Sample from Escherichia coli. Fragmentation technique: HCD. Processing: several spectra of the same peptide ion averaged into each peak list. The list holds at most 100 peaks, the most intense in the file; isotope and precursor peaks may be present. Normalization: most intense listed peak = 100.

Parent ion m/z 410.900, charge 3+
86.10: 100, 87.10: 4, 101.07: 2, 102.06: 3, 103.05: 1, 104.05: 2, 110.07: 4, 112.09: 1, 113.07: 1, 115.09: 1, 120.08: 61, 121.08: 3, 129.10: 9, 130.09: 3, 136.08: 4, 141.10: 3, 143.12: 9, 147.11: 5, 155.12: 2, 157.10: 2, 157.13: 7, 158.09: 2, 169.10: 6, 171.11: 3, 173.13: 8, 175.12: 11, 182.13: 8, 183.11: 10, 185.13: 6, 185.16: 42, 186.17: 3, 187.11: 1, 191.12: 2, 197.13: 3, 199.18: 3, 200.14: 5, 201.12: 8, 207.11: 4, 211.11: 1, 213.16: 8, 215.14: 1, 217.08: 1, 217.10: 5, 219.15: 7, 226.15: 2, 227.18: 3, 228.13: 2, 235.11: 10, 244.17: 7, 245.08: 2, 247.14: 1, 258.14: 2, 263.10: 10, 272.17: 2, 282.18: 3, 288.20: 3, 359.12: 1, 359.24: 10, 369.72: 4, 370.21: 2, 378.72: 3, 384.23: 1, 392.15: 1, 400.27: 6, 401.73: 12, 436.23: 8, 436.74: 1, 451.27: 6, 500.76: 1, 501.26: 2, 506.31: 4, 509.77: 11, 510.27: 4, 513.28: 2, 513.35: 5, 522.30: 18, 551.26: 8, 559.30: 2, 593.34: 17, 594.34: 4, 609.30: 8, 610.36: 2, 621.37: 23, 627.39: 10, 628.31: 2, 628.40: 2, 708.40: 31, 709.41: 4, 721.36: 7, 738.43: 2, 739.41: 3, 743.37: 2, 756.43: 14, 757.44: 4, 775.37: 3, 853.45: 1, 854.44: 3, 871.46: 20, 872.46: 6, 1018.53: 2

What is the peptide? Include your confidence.
- LVFDENLRPK (firm, 99%)

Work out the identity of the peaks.
147.11 y1+ +K
244.17 y2+ +P
400.27 y3+ +R
513.35 y4+ +L
627.39 y5+ +N
756.43 y6+ +E
378.72 y6++
871.46 y7+ +D
436.23 y7++
1018.53 y8+ +F
509.77 y8++
559.30 y9++ +V
213.16 b2+ +LV
129.10 y1-H2O+
130.09 y1-NH3+
226.15 y2-H2O+
610.36 y5-NH3+
738.43 y6-H2O+
739.41 y6-NH3+
369.72 y6-H2O++
853.45 y7-H2O+
854.44 y7-NH3+
500.76 y8-H2O++
501.26 y8-NH3++
185.16 a2+
200.14 int. NL-CO
217.08 int. DE-CO
219.15 int. VF-CO
228.13 int. NL
235.11 int. FD-CO
245.08 int. DE
247.14 int. VF
263.10 int. FD
359.12 int. DEN
384.23 int. NLR
392.15 int. FDE
513.28 int. ENLR
86.10 imm L/I
102.06 imm E
112.09 imm R-NH3
120.08 imm F
87.10 imm L/I isotope
121.08 imm F isotope
186.17 a2+ isotope
370.21 y6-H2O++ isotope
436.74 y7++ isotope
510.27 y8++ isotope
628.40 y5+ isotope
757.44 y6+ isotope
872.46 y7+ isotope

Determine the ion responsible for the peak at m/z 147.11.
The peak at m/z 147.11 is y1+: the last residue (K), charge 1+.